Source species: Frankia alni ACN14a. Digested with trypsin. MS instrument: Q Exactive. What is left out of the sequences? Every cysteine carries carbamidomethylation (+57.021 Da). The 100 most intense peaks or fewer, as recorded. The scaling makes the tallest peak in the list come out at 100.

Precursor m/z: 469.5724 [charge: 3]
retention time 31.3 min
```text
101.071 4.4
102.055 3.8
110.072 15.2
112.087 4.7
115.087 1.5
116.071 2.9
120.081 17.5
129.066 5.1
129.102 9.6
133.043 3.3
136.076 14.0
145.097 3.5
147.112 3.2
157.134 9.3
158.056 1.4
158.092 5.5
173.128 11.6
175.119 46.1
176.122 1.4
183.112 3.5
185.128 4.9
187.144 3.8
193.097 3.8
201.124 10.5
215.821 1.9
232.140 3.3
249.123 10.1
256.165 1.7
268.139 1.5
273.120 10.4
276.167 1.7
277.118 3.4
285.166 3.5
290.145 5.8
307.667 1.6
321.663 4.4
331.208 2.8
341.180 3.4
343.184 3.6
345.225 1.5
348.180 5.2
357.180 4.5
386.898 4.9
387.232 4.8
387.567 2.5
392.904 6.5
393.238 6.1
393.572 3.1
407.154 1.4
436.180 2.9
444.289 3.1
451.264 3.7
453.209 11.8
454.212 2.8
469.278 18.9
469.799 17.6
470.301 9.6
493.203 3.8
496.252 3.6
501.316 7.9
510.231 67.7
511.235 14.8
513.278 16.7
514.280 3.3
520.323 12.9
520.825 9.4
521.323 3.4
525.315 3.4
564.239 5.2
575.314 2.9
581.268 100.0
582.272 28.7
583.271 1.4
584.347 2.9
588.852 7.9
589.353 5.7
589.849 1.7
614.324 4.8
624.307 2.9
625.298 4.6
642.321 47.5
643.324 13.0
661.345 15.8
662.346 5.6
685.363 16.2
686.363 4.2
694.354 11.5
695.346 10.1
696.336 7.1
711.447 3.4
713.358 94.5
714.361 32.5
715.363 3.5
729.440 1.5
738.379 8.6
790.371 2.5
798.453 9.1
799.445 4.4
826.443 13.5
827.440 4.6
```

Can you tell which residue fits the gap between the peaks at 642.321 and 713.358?
The interval measures 71.037 and matches alanine (A), residue mass 71.037.

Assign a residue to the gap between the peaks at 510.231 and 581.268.
Measured gap 71.037 versus residue mass 71.037: a match to alanine (A).

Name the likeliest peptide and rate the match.
QRIDEAIAGYDR
Certainty: near certain, 99%
Also possible: n/a

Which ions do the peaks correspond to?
{"175.12": "y1", "290.15": "y2", "453.21": "y3", "510.23": "y4", "581.27": "y5", "694.35": "y6", "285.17": "b2", "513.28": "b4", "642.32": "b5", "321.66": "b5++", "713.36": "b6", "357.18": "b6++", "826.44": "b7", "158.09": "y1-NH3", "273.12": "y2-NH3", "436.18": "y3-NH3", "493.20": "y4-NH3", "564.24": "y5-NH3", "268.14": "b2-NH3", "496.25": "b4-NH3", "624.31": "b5-H2O", "625.30": "b5-NH3", "695.35": "b6-H2O", "696.34": "b6-NH3", "348.18": "b6-H2O++", "101.07": "a1", "614.32": "a5", "685.36": "a6", "129.07": "int AG", "157.13": "int AI-CO", "185.13": "int AI", "256.17": "int AIA", "407.15": "int AGYD", "102.06": "imm. E", "112.09": "imm. R-NH3", "136.08": "imm. Y", "176.12": "y1 isotope", "454.21": "y3 isotope", "511.24": "y4 isotope", "514.28": "b4 isotope", "582.27": "y5 isotope", "583.27": "y5 2nd isotope", "643.32": "b5 isotope", "686.36": "a6 isotope", "714.36": "b6 isotope", "715.36": "b6 2nd isotope", "827.44": "b7 isotope"}

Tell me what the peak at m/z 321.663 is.
Identity of m/z 321.663: b5++ - the first 5 residues (QRIDE), charge 2+.

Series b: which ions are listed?
b2, b4, b5, b6 and b7.

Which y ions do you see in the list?
y1, y2, y3, y4, y5 and y6.